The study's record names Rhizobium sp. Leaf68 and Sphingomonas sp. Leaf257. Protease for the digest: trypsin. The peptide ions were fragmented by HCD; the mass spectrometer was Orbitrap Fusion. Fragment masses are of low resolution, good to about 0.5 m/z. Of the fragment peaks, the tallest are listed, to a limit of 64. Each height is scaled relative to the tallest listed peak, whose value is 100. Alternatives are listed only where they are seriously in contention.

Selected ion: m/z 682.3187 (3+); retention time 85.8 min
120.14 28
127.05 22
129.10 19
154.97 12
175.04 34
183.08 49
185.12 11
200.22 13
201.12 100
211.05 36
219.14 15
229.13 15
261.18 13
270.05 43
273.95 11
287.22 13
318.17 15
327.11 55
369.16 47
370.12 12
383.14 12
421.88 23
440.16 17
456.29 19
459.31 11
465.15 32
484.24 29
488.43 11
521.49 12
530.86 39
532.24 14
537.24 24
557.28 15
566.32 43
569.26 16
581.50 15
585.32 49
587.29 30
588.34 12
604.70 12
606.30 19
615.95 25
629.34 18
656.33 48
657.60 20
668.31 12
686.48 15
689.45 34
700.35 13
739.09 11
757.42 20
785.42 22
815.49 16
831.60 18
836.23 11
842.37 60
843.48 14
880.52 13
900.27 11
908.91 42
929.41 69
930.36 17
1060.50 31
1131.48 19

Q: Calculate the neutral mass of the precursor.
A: 2043.934 Da [(m/z − 1.00728) × 3].

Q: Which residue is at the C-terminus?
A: That is arginine (R).

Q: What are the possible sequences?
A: EVGPGDLFVAMSGEATDGHR
Estimated confidence: confident

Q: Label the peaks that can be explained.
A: 201.12: a2, 929.41: y9, 842.37: y8, 585.32: y5, 656.33: y6, 369.16: y3, 566.32: y11²⁺, 908.91: y18²⁺, 530.86: y10²⁺, 175.04: y1, 689.45: y13²⁺, 465.15: y9²⁺, 1060.50: y10, 587.29: y17³⁺, 484.24: y4, 120.14: Imm-F, 615.95: y12²⁺, 537.24: b6-H2O, 421.88: y8²⁺, 785.42: y7, 1131.48: y11, 440.16: b5, 930.36: y9 13C, 815.49: b8, 557.28: y11-H2O²⁺, 229.13: b2, 686.48: b14-H2O²⁺, 843.48: y8 13C, 880.52: y17²⁺, 383.14: b4, 668.31: b7, 370.12: y3 13C, 185.12: y3²⁺

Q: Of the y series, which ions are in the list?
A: y1, y3, y4, y5, y6, y7, y8, y9, y10, y11, y12, y13, y17 and y18.

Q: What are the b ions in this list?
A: b2, b4, b5, b7 and b8.

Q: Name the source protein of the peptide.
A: UDP-N-acetylmuramoyl-tripeptide--D-alanyl-D-alanine ligase (murF, A0ABU5LRW9, Sphingomonas sanguinis), residues 32 to 51.

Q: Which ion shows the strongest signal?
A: The ion observed at m/z 201.12 is a2. It represents the first 2 residues (EV), charge 1+, minus CO.